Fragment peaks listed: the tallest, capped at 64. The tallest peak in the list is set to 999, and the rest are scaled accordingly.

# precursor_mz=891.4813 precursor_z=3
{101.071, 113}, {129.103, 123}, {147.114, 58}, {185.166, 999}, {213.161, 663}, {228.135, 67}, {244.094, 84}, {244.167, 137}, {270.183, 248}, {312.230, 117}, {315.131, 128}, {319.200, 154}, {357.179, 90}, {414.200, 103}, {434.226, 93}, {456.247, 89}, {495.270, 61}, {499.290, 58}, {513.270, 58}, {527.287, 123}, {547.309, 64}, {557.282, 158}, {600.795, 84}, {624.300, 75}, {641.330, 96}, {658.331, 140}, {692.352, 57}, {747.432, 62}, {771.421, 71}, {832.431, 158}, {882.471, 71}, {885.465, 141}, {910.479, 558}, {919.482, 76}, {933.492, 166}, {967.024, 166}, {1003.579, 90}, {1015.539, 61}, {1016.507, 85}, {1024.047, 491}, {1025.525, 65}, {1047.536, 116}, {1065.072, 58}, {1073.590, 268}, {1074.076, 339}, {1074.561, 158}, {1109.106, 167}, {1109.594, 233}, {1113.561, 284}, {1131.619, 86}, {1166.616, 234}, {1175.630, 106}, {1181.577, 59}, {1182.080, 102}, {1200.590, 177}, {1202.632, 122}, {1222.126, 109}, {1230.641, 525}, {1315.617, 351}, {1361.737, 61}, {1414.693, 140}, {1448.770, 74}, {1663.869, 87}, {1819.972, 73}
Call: VLGADAVNIGVSQSSVNKGESLLDTAK
Confidence: firm
Molecular formula: C113H194N32O42; Matched intensity: 64%; Cleavages seen: 18 of 26; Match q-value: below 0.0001; Protein: Aspartate carbamoyltransferase (pyrB, A0A8S0W9S8); Protein positions: 68-94; Organism: Acididesulfobacillus acetoxydans; Neutral mass: 2671.422 Da; Order not fixed by the main ion series: V1-L2, G10-V11, S12-Q13, S15-V16, N17-K18, G19-E20, S21-L22, T25-A26
Annotated peaks: 147.114 = y1; 319.200 = y3; 434.226 = y4; 547.309 = y5; 747.432 = y7; 933.492 = y9; 1175.630 = y11; 1361.737 = y13; 1448.770 = y14; 1663.869 = y16; 832.431 = y16²⁺; 1819.972 = y18; 910.479 = y18²⁺; 967.024 = y19²⁺; 1024.047 = y20²⁺; 1073.590 = y21²⁺; 1109.106 = y22²⁺; 1166.616 = y23²⁺; 1230.641 = y25²⁺; 213.161 = b2; 270.183 = b3; 456.247 = b5; 527.287 = b6; 129.103 = y1-H2O; 1015.539 = y20-NH3²⁺; 1065.072 = y21-NH3²⁺; 1222.126 = y25-NH3²⁺; 185.166 = a2; 499.290 = a6; 885.465 = precursor-H2O³⁺; 228.135 = internal NI; 244.094 = internal GAD; 315.131 = internal GADA; 357.179 = internal LGAD; 101.071 = immonium Q
Probable second peptide in the scan: IVVMKDGFIQQVDSPMNLYNHPK, charge 3, m/z 891.79; its peaks: 244.167 = y2; 312.230 = b3; 495.270 = y4; 658.331 = y5; 771.421 = y6; 1016.507 = y8; 1113.561 = y9; 1200.590 = y10; 1315.617 = y11; 1414.693 = y12

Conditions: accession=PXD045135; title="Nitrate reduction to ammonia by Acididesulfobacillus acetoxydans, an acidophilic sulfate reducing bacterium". The material is from Acididesulfobacillus acetoxydans. Conditions of this sample: strain: DSM 29876; material: cells; medium: anoxic basal medium with glycerol and yeast extract; time: mid-exponential phase; treatment: nitrate as electron acceptor (20 mM nitrate). The enzyme used for digestion was trypsin. MS2 spectra: HCD, acquired on Orbitrap Exploris 480.